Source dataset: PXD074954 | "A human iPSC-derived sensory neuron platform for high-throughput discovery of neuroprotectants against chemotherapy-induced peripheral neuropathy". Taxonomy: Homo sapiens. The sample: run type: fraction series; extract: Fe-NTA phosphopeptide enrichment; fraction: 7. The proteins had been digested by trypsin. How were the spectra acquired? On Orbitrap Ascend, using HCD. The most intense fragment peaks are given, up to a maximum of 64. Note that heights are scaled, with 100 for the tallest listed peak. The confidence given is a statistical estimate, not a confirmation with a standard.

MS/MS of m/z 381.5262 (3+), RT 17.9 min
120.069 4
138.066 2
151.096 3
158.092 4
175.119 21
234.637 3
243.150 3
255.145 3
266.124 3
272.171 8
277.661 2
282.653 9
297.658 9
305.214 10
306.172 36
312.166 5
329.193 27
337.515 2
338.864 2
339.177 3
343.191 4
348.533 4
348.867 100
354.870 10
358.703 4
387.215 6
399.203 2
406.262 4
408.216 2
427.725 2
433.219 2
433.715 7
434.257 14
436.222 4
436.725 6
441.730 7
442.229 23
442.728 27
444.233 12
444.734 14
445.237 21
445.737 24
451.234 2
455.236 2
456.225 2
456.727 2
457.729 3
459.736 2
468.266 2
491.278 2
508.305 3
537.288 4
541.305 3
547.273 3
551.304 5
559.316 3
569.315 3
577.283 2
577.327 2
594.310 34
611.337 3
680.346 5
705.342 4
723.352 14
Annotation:
158.092,y1-NH3
175.119,y1
234.637,y4-NH3²⁺
243.150,y4²⁺
255.145,y2-NH3
272.171,y2
277.661,y5-H3PO4²⁺
305.214,cleaved tag
306.172,y6-H3PO4²⁺
312.166,y3-NH3
329.193,y3
348.867,prec-H3PO4³⁺
358.703,b4-H3PO4²⁺
387.215,b5-H3PO4²⁺
406.262,a1
434.257,b1
468.266,y4-NH3
491.278,b2
611.337,y6-H3PO4
Peptide call: [+304.2071]-EGS[+79.9663]RGPR (firm)
Matched intensity: 46%; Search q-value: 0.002; Protein: Nucleolar RNA helicase 2 (DDX21, Q9NR30); Protein positions: 749-755; Species: Homo sapiens; Precursor neutral mass: 1141.557 Da; Residues whose order the peaks leave open: none